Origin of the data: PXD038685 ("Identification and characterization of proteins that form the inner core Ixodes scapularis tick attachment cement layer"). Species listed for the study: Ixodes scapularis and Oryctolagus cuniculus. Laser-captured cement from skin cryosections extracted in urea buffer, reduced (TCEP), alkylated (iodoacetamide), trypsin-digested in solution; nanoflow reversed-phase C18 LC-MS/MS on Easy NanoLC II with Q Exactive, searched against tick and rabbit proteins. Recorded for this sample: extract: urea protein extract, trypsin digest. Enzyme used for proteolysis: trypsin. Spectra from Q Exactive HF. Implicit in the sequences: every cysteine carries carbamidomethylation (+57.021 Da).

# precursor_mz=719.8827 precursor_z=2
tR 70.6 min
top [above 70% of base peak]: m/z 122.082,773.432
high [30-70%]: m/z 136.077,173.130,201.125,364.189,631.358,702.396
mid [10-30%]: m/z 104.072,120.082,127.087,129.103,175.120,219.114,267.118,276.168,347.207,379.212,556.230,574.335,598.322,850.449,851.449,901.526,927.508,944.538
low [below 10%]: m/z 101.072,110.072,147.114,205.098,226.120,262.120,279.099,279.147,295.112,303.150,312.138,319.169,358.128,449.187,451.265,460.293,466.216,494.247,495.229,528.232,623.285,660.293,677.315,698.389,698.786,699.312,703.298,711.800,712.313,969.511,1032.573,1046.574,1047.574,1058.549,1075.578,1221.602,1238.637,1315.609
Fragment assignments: y8 773.43, y7 702.40, immonium Y 136.08, a2 173.13, y6 631.36, b2 201.13, b3 364.19, int(YM-CO) 267.12, y1 175.12, y9-NH3 927.51, y9 944.54, y3 347.21, y5 574.34, y2 276.17, int(YMK[Carbamyl]) 466.22, y4 460.29, int(YM) 295.11, y10 1075.58, y10-NH3 1058.55, y11-NH3 1221.60, int(MK[Carbamyl]) 303.15, y11 1238.64, b4 495.23
Assignment: TVYMK[Carbamyl]AAGNLATR
Certainty: strong
PTMs: carbamylation on K5
Calculated monoisotopic mass: 1437.7398 Da
Mass error: +7.6 ppm
Share of listed intensity explained: 58%
Backbone bonds with an ion: 11 of 12
Observed mass: 1437.751 Da
Order not shown by the fragments: T1-V2